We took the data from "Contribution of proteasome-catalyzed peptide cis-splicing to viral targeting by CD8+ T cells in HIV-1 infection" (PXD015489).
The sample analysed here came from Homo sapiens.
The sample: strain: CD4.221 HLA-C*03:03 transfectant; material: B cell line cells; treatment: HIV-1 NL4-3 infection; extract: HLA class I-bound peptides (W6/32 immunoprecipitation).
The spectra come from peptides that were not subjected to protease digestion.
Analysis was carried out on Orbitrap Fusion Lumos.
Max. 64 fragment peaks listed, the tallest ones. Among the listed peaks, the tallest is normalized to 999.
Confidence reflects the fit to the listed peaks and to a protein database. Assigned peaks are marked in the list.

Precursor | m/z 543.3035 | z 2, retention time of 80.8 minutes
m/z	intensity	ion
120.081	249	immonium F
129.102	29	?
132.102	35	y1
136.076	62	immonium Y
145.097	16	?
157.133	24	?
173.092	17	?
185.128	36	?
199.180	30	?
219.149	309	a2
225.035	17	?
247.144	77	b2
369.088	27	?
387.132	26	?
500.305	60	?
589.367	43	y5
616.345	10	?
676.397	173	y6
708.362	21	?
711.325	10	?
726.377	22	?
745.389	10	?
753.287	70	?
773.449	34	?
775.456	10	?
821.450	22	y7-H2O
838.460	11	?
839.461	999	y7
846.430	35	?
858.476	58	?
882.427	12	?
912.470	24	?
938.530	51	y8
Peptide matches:
1. FVYSSRLTL 0.99
Modifications: none
Molecular formula: C51H80N12O14
Calculated monoisotopic mass: 1084.5917 Da
Mass error: +0.7 ppm
Explained intensity: 77%
Bond coverage: 5 of 8
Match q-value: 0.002
Protein: Kelch-like protein 8 (KLHL8, Q9P2G9)
Taxon: Homo sapiens
Neutral mass: 1084.592 Da